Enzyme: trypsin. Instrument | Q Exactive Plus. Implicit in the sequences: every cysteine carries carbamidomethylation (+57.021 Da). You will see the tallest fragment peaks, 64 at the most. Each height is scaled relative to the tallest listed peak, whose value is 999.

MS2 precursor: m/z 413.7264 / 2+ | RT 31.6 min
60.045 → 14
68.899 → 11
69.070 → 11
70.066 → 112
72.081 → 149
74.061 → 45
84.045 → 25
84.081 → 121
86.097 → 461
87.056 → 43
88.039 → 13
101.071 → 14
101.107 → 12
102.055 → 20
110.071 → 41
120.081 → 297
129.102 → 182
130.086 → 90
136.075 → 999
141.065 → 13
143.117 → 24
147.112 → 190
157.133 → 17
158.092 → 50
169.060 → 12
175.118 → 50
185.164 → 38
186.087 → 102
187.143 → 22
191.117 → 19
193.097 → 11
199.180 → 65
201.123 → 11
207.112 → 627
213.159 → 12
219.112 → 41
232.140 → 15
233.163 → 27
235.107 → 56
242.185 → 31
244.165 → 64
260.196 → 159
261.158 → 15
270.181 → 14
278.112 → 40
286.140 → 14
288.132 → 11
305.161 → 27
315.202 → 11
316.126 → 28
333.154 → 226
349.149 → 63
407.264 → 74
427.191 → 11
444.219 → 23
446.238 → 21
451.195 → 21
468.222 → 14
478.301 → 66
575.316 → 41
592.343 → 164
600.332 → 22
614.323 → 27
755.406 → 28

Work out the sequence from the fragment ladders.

A neutral mass of 825.438 Da follows from the precursor at m/z 413.7264 with charge 2+.

y series, C-terminal end first, starting from the mass of water plus a proton (19.018):
y1 147.112: +128.094 = K
y2 260.196: +113.084 = L/I
y3 407.264: +147.068 = F
y4 478.301: +71.037 = A
y5 592.343: +114.042 = N
y6 755.406: +163.063 = Y
Subtract the last y ion from the whole peptide (MH+): 71.04 = A

b ions read from the N-terminal end; the starting point is a proton (1.007):
b2 235.107: +234.100 = a gap that fits A + Y, or F + S, or H + P (order open)
b3 349.149: +114.042 = N

The matched sequence, AYNAFLK, has a theoretical mass of 825.438 Da. These steps cannot tell L from I.

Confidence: very strong
What each peak is:
147.112  y1
260.196  y2
407.264  y3
478.301  y4
592.343  y5
755.406  y6
235.107  b2
349.149  b3
129.102  y1-H2O
130.086  y1-NH3
242.185  y2-H2O
575.316  y5-NH3
207.112  a2
158.092  int NA-CO
186.087  int NA
191.117  int AF-CO
219.112  int AF
233.163  int FL-CO
261.158  int FL
278.112  int YN
333.154  int NAF
446.238  int NAFL
84.081  imm. K-NH3
86.097  imm. L/I
87.056  imm. N
101.107  imm. K
120.081  imm. F
136.075  imm. Y